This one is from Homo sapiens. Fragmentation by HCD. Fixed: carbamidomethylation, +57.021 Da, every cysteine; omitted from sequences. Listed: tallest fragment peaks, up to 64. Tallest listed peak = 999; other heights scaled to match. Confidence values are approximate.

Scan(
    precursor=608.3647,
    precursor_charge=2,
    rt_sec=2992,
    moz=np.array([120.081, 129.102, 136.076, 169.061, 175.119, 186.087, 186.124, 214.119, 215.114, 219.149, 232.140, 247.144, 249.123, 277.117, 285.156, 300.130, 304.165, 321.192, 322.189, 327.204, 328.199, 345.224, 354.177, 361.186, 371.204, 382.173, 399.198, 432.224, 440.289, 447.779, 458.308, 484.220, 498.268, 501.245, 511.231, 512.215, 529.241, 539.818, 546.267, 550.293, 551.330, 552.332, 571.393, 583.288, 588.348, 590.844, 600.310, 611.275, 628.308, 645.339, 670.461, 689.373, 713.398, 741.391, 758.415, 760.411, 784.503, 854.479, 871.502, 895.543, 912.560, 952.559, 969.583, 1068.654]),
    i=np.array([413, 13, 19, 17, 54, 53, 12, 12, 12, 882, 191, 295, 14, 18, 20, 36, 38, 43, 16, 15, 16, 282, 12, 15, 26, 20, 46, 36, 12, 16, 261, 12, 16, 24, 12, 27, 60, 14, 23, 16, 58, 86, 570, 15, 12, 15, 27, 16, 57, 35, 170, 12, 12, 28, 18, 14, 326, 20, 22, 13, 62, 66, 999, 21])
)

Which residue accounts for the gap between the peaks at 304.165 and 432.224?
The interval measures 128.059 and matches glutamine (Q), residue mass 128.059.

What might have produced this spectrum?
FVGQNVLILGR (confidence 99%)

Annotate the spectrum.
[(120.08, "imm F"), (175.12, "y1+"), (186.09, "GQ internal"), (186.12, "NV-CO internal"), (214.12, "NV internal"), (215.11, "y2-NH3+"), (219.15, "a2+"), (232.14, "y2+"), (247.14, "b2+"), (285.16, "VGQ internal"), (300.13, "GQN internal"), (304.17, "b3+"), (327.20, "NVL internal"), (328.20, "y3-NH3+"), (345.22, "y3+"), (399.20, "VGQN internal"), (432.22, "b4+"), (440.29, "NVLI internal"), (458.31, "y4+"), (529.24, "b5-NH3+"), (546.27, "b5+"), (571.39, "y5+"), (628.31, "b6-NH3+"), (645.34, "b6+"), (670.46, "y6+"), (741.39, "b7-NH3+"), (758.42, "b7+"), (784.50, "y7+"), (854.48, "b8-NH3+"), (871.50, "b8+"), (895.54, "y8-NH3+"), (912.56, "y8+"), (952.56, "y9-NH3+"), (969.58, "y9+"), (1068.65, "y10+")]

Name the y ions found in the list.
y1, y2, y3, y4, y5, y6, y7, y8, y9 and y10.

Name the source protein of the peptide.
FAD-dependent oxidoreductase domain-containing protein 2 (FOXRED2, Q8IWF2), residues 211 to 221.